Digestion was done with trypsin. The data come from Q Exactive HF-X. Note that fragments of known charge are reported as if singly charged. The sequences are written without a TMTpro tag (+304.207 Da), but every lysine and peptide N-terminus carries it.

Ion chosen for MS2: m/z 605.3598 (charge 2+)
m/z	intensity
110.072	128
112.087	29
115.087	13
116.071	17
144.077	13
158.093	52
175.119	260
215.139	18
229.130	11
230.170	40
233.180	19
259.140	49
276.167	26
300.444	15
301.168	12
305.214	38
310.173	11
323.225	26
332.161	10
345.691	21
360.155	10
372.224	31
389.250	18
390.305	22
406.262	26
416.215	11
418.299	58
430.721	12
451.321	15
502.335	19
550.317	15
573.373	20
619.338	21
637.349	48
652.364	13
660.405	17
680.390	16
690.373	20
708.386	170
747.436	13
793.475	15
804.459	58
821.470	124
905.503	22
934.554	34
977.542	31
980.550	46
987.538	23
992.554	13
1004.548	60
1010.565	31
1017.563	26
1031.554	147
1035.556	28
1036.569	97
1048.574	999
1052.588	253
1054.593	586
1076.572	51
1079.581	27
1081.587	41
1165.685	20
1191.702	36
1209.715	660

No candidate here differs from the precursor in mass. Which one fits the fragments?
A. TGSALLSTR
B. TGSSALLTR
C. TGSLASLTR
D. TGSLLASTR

B, i.e. TGSSALLTR. In terms of matched b and y ions, the counts are 8 for A, 14 for B, 10 for C and 8 for D.

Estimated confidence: firm
Interpreted peaks:
  112.087 R-NH3 immonium
  158.093 y1-NH3
  175.119 y1
  259.140 y2-NH3
  276.167 y2
  305.214 cleaved tag
  372.224 y3-NH3
  389.250 y3
  406.262 b1
  502.335 y4
  550.317 b3
  573.373 y5
  619.338 b4-H2O
  637.349 b4
  660.405 y6
  680.390 a5
  690.373 b5-H2O
  708.386 b5
  747.436 y7
  793.475 a6
  804.459 y8
  821.470 b6
  934.554 b7
  1209.715 prec